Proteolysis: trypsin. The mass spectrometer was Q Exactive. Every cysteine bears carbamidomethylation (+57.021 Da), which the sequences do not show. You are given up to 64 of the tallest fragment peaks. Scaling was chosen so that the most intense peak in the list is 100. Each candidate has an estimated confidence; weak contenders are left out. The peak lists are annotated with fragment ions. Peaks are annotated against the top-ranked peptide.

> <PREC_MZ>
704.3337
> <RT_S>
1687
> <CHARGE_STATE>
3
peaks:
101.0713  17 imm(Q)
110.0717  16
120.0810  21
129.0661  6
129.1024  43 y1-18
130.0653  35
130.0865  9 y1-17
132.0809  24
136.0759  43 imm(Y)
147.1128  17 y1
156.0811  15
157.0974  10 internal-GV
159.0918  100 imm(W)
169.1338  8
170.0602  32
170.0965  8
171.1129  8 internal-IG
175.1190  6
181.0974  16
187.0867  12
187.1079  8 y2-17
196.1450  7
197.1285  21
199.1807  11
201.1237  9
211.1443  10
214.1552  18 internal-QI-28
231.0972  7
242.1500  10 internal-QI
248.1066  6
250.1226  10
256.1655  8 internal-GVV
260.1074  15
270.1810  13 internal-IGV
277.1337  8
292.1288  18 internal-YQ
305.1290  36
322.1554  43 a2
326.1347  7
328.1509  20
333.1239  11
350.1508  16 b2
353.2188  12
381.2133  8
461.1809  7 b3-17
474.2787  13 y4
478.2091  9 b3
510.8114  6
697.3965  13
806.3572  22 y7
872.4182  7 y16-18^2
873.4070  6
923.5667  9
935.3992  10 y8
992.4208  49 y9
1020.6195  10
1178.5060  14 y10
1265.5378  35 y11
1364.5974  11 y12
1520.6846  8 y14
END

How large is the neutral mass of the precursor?
Take the m/z, subtract 1.00728, multiply what remains by 3, and you get 2109.979 Da.

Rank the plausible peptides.
WYQIGVVSWGEGCDRNGK (prob. 0.99)

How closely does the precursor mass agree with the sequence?
By calculation the m/z is 704.3303, which means an error of +4.8 ppm.

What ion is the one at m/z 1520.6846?
Peak m/z 1520.6846 -> y14: the last 14 residues (GVVSWGEGCDRNGK), charge 1+.

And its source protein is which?
Prothrombin (F2, F7BFJ1), residues 582 to 599.